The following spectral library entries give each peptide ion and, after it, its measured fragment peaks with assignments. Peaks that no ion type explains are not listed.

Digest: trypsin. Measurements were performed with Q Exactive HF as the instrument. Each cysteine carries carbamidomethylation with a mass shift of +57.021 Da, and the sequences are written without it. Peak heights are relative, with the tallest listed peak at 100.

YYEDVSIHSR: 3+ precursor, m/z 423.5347
110.072=4.9 [H immonium]
136.075=100.0 [Y immonium]
187.108=3.3 [internal VS]
245.076=3.6 [internal ED]
262.149=6.8 [y2]
299.138=10.9 [a2]
399.209=10.1 [y3]
512.295=2.9 [y4]
599.321=9.3 [y5]
813.406=3.0 [y7]
P(correct): 99%

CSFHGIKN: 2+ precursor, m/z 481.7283
84.081=100.0 [K-NH3 immonium]
86.097=20.7 [L/I immonium]
87.055=38.8 [N immonium]
110.071=51.6 [H immonium]
120.081=8.5 [F immonium]
133.043=31.7 [a1]
133.060=83.9 [y1]
220.074=10.0 [a2]
248.069=8.6 [b2]
261.155=24.2 [y2]
308.170=8.1 [internal HGI]
377.126=6.9 [b3-H2O]
414.236=5.1 [y4-NH3]
431.263=7.0 [y4]
568.322=6.5 [y5]
589.217=18.3 [b5]
702.299=8.3 [b6]
P(correct): 99%

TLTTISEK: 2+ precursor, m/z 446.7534
74.060=13.5 [a1]
84.045=3.4 [E-H2O immonium]
84.081=14.5 [K-NH3 immonium]
86.097=36.4 [L/I immonium]
129.102=13.3 [y1-H2O]
130.086=8.2 [y1-NH3]
147.113=17.3 [y1]
187.144=100.0 [a2]
215.139=13.6 [b2]
258.144=2.9 [y2-H2O]
298.176=2.7 [b3-H2O]
363.186=11.9 [y3]
476.273=3.2 [y4]
577.315=2.9 [y5]
678.361=12.9 [y6]
P(correct): 99%